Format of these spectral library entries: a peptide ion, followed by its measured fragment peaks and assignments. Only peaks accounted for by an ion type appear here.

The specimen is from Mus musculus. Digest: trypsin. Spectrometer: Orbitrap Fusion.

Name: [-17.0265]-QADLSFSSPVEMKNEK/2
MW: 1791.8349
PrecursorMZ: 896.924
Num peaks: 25
129.102 21 y(1)-H2O
130.087 6 y(1)-NH3
147.112 20 y(1)
235.109 12 internal-SF
298.103 26 b(3)
383.193 52 a(4)
390.195 16 y(3)
411.189 49 b(4)
470.224 16 a(5)
480.211 100 b(5)-H2O
487.751 13 y(8)++
498.219 76 b(5)
518.290 24 y(4)
585.310 13 internal-PVEMK
627.278 20 b(6)-H2O
649.333 34 y(5)
691.840 16 y(12)++
778.380 30 y(6)
887.907 12 prec-H2O++
957.483 13 y(8)-NH3
974.498 84 y(8)
1061.531 42 y(9)
1148.550 65 y(10)
1295.639 22 y(11)
1382.660 27 y(12)
Confidence: 99%

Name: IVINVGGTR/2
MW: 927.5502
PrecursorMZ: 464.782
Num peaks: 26
129.102 8 internal-VG-CO
157.097 1 internal-VG
158.092 4 y(1)-NH3
159.077 1 internal-GT
175.119 12 y(1)
185.165 65 a(2)
186.123 3 internal-NV-CO
200.140 2 internal-IN-CO
213.160 32 b(2)
214.119 1 internal-NV
228.134 13 internal-IN
259.141 3 y(2)-NH3
316.163 2 y(3)-NH3
326.246 1 b(3)
327.202 6 internal-VIN
333.187 4 y(3)
350.192 2 y(7)-NH3++
373.181 6 y(4)-NH3
390.209 28 y(4)
472.251 2 y(5)-NH3
489.278 20 y(5)
586.294 9 y(6)-NH3
603.321 54 y(6)
699.377 7 y(7)-NH3
716.405 100 y(7)
815.474 18 y(8)
Confidence: 99%